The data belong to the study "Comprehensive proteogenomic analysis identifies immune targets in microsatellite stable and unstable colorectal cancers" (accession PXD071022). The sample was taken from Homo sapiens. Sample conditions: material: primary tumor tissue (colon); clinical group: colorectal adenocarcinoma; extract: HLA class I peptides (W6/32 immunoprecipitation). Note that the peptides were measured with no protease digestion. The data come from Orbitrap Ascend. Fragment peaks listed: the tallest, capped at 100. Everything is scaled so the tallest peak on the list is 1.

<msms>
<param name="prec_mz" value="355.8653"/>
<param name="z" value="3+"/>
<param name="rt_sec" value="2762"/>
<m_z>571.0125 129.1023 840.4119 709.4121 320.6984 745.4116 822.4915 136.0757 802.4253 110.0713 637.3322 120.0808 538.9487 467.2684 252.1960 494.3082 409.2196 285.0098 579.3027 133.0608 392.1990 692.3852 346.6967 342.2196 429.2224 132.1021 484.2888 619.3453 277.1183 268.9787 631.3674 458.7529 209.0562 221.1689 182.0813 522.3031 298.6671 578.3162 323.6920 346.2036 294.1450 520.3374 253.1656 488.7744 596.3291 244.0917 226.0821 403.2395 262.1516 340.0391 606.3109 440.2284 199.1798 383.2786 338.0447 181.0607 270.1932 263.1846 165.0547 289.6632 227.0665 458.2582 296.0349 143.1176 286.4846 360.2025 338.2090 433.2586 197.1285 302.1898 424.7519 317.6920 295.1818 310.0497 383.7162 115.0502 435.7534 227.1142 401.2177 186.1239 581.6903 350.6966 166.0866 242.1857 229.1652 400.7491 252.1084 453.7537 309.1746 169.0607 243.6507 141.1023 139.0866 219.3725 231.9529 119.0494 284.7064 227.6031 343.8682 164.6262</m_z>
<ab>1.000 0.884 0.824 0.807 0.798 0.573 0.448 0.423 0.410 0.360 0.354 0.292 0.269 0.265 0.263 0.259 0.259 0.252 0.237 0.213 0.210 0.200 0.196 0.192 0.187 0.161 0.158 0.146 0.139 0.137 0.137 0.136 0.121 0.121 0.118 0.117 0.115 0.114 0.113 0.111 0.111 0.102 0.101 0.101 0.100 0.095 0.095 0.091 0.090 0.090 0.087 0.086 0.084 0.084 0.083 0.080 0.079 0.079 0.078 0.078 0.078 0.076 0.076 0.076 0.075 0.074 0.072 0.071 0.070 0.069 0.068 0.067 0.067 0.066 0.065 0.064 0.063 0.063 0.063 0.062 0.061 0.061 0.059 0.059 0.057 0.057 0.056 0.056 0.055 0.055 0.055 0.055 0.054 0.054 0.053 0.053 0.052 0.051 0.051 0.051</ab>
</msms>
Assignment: DQLLRHNGL, probability 0.99
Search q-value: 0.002
Organism: Homo sapiens
Order not fixed by the main ion series: D1-Q2, H6-G8
Peak assignments: y6 = 709.4121 | b6-18 = 745.4116 | y7 = 822.4915 | H immonium = 110.0713 | y8-17(2+) = 467.2684 | y5-17 = 579.3027 | y6-17 = 692.3852 | y6-17(2+) = 346.6967 | y1 = 132.1021 | y5(2+) = 298.6671 | internal LLRH = 520.3374 | y5 = 596.3291 | b2 = 244.0917 | b2-18 = 226.0821 | y7-17(2+) = 403.2395 | y4 = 440.2284 | internal LLR = 383.2786 | b2-17 = 227.0665